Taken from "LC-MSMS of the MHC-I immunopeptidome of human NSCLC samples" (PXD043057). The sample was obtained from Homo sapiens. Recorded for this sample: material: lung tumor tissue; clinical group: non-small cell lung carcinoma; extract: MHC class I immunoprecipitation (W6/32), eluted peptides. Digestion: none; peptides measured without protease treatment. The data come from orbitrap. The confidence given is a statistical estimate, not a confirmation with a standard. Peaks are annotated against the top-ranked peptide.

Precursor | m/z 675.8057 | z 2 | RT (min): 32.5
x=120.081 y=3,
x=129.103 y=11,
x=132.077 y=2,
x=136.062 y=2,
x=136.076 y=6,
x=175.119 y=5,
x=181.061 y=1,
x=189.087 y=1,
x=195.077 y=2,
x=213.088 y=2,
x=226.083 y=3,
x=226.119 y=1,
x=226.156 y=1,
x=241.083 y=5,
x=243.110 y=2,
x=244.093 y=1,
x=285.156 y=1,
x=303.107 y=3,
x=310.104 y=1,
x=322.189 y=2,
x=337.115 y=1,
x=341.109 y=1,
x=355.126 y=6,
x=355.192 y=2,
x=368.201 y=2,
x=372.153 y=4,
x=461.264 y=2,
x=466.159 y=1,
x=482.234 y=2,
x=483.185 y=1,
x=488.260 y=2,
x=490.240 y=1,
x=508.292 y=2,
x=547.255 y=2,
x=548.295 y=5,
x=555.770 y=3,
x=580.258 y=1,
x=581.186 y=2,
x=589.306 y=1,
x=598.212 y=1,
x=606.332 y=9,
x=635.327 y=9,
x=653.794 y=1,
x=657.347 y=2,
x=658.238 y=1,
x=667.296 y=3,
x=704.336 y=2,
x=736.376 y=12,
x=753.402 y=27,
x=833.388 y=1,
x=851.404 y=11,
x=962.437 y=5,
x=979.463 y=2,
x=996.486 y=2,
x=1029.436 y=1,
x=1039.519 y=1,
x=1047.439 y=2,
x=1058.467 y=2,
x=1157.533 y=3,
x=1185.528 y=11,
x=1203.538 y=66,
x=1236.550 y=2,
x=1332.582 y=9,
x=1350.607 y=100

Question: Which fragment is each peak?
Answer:
- 120.081: Imm-F
- 213.088: a2
- 241.083: b2
- 322.189: y2
- 337.115: b3-H2O
- 355.126: b3
- 368.201: y6-H2O 2+
- 372.153: ENQ internal
- 461.264: y3-NH3
- 466.159: b4-NH3
- 483.185: b4
- 490.240: y8-NH3 2+
- 547.255: y9-NH3 2+
- 548.295: y4-NH3
- 555.770: y9 2+
- 581.186: b5-NH3
- 598.212: b5
- 635.327: y5-NH3
- 667.296: p-NH3 2+
- 736.376: y6-NH3
- 753.402: y6
- 851.404: y7-NH3
- 979.463: y8-NH3
- 996.486: y8
- 1029.436: b9
- 1157.533: a10
- 1185.528: b10
- 1350.607: p

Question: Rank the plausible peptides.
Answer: [Gln->pyro-Glu]-QENQDTSSRRF 0.99

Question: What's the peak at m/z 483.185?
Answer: The peak at m/z 483.185 comes from b4, that is, the first 4 residues (QENQ), charge 1+.

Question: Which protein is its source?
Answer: E3 ubiquitin-protein ligase TRIM38 (TRIM38, O00635), residues 320 to 330.

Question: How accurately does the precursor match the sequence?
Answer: Expected m/z 675.8053; deviation +0.6 ppm.

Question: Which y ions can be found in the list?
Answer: y2, y6, y8 and y9.